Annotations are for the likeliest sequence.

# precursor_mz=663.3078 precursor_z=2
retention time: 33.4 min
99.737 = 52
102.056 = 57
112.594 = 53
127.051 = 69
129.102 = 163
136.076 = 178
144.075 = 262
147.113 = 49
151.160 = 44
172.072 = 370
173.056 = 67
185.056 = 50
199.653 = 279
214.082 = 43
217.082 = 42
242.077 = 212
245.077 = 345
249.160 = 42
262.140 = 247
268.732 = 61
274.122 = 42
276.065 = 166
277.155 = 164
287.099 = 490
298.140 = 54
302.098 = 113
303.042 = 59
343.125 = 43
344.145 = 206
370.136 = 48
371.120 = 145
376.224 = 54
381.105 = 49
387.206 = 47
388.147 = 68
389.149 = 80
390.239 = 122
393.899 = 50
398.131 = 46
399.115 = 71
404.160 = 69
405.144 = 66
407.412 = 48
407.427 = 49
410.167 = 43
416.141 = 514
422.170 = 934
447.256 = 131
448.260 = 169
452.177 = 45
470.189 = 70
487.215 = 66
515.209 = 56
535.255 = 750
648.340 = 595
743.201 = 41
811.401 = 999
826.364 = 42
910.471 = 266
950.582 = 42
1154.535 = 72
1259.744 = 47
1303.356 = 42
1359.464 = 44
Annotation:
147.11 y1
262.14 y2
422.17 y3
535.26 y4
648.34 y5
811.40 y6
910.47 y7
1154.54 y9
172.07 b2
287.10 b3
416.14 b4
515.21 b5
129.10 y1-H2O
404.16 y3-H2O
405.14 y3-NH3
398.13 b4-H2O
144.08 a2
388.15 a4
487.22 a5
173.06 int(GD)
217.08 int(DE-CO)
245.08 int(DE)
249.16 int(YL-CO)
274.12 int(LC(cam))
276.07 int(C(cam)D)
277.16 int(YL)
302.10 int(GDE)
344.15 int(DEV)
376.22 int(VYL)
387.21 int(LLC(cam))
389.15 int(LC(cam)D)
390.24 int(YLL)
102.06 E immonium
136.08 Y immonium
Sequence: (cam)-GGDEVYLLC(cam)DK - medium, 70%
Measured neutral mass: 1324.601 Da

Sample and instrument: The sample was sourced from Homo sapiens. The study examines how two DNA damaging agents, etoposide and hydroxyurea, change the phosphorylation of the NF-kB subunit RelA and its binding partners over time in U2OS cells. HA-tagged RelA was immunoprecipitated from cells treated for 30, 60 or 120 min or from DMSO controls, in three biological replicates, and phosphopeptides were quantified label-free. Experimental condition: strain: U2OS expressing HA-RelA; material: HA-RelA immunoprecipitate from cell lysate; genotype: stable HA-RelA expression; extract: TiO2 phosphopeptide enrichment; medium: DMEM with 10% fetal bovine serum. The proteins had been digested by trypsin. Fragmentation: CID; instrument: Q Exactive HF.